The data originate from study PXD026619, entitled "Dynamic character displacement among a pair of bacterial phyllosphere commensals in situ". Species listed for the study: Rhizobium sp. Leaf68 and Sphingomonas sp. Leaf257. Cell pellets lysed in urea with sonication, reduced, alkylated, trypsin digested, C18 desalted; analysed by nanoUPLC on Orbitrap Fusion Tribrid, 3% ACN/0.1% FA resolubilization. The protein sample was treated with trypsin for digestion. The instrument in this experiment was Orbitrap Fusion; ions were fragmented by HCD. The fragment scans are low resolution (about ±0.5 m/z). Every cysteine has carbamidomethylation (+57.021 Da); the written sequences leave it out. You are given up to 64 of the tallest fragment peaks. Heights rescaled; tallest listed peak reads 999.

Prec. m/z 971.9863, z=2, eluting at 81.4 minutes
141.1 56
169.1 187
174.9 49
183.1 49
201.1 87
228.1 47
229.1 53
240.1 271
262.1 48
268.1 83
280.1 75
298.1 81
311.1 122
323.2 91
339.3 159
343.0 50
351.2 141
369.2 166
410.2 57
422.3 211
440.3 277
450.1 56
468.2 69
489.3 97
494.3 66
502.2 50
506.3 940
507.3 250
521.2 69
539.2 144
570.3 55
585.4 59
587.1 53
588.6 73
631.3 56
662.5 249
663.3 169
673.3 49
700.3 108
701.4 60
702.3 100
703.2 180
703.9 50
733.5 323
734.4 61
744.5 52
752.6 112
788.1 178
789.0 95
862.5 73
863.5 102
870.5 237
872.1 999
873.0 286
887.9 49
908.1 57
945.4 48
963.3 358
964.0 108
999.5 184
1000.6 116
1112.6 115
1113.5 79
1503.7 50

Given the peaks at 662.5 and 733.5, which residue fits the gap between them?
The observed gap, 71.0, agrees with the residue mass of alanine (A), 71.0.

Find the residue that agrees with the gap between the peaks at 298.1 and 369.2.
The residue matching the gap of 71.1 is alanine (A), residue mass 71.0.

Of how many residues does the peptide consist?
It contains 18 residues.

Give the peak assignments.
{"y16²⁺": 872.1, "y4": 506.3, "precursor-H2O²⁺": 963.3, "y7": 733.5, "b5": 440.3, "y4 iso1": 507.3, "y6": 662.5, "y8": 870.5, "b5-H2O": 422.3, "y9": 999.5, "y12²⁺": 703.2, "y14²⁺": 788.1, "b4": 369.2, "b4-H2O": 351.2, "y9 iso1": 1000.6, "y10": 1112.6, "y13²⁺": 752.6, "b7": 702.3, "y4-NH3": 489.3, "b2": 201.1, "b3": 298.1, "y10 iso1": 1113.5, "b3-H2O": 280.1, "b6-H2O": 521.2, "y7 iso1": 734.4, "y13": 1503.7, "b2-H2O": 183.1, "y2": 262.1}

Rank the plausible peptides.
EAPAAVYELEHAGVPFSR (99%)